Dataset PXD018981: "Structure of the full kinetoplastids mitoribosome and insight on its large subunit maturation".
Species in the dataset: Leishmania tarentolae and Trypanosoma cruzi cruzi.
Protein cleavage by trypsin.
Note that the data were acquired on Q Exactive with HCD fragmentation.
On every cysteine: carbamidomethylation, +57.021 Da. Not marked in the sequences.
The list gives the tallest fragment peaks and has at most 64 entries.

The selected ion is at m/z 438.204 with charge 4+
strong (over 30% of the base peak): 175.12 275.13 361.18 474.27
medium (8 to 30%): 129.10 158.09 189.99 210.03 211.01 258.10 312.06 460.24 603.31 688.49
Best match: HHSPDRDSSQEIADR
Confidence: high
Also possible: none close
Mods: none
Molecular formula: C69H108N26O28
Theoretical neutral mass: 1748.7826 Da
Share of listed intensity explained: 67%
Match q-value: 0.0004
Residues the ladder does not order: S3-Q10, A13-D14
Interpreted peaks: 158.09 (y1-NH3); 175.12 (y1); 275.13 (b2); 361.18 (y3); 474.27 (y4); 603.31 (y5)